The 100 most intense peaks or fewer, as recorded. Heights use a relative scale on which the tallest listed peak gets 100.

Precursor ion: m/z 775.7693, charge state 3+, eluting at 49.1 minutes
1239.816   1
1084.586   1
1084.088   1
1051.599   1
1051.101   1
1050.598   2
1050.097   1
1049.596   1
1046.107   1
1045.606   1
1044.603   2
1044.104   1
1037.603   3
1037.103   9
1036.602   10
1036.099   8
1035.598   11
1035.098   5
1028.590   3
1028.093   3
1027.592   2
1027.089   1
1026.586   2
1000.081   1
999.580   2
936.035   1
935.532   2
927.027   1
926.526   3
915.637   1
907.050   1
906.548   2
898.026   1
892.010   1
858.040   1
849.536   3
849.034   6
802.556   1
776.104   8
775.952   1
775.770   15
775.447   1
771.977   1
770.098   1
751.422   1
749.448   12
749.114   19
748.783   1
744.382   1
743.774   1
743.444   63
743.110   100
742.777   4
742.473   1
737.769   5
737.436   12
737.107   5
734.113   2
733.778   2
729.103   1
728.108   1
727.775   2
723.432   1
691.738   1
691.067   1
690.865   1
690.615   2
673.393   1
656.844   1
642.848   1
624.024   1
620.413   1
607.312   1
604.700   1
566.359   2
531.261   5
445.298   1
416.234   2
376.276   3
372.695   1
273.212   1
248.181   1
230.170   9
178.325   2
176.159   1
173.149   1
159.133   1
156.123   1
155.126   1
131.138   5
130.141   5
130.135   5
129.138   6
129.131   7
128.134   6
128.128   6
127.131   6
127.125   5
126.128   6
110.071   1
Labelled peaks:
743.110	parent-H3PO4+++
743.444	parent-H3PO4+++ 13C
775.770	parent+++
230.170	cleaved tag
776.104	parent+++ 13C
129.131	tag reporter
127.131	tag reporter
849.034	y11-H3PO4++
128.128	tag reporter
129.138	tag reporter
128.134	tag reporter
126.128	tag reporter
127.125	tag reporter
131.138	tag reporter
130.141	tag reporter
130.135	tag reporter
531.261	b3+
376.276	y1+
926.526	b13-H3PO4++
849.536	y11-H3PO4++ 13C
416.234	b2+
906.548	y12-H3PO4++
927.027	b13-H3PO4++ 13C
607.312	b9++
744.382	b5+
372.695	b5++
898.026	y11++
620.413	y7-H3PO4++
1239.816	y7-H3PO4+
802.556	y3-H3PO4+
445.298	y2-H3PO4+
742.473	y9-H3PO4++
273.212	a1+
907.050	y12-H3PO4++ 13C
915.637	y4-H3PO4+
656.844	b10++
743.774	parent-H3PO4+++ 13C2
892.010	b12++
770.098	parent-NH3+++
Likeliest peptide: (+229.16)-ADDGRPFPQVIK(+229.16)S(+79.97)K(+229.16)
Reliability: 0.90
Modified residues: a TMT 6/10/11-plex tag on the N-terminus, a TMT 6/10/11-plex tag on K12, phosphorylation on S13 and a TMT 6/10/11-plex tag on K14; Mass error: -0.1 ppm; Cleavages seen: 7 of 13; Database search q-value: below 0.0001; Measured neutral mass: 2324.286 Da; Residues whose order the peaks leave open: A1-D2, G4-R5, P6-Q9, I11-K12

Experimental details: The sample was taken from Mus musculus. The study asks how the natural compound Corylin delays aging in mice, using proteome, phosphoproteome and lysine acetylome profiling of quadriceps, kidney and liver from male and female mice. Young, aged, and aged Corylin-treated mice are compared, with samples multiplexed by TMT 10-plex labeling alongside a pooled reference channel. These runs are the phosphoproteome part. The sample: strain: C57BL/6J; material: quadriceps muscle; extract: TiO2 phosphopeptide enrichment (acetyl-lysine flow-through); sex: female; mixed groups: young, aged, aged + Corylin, pooled reference. The digest was prepared with trypsin. What were the spectra measured on? Orbitrap Fusion Lumos.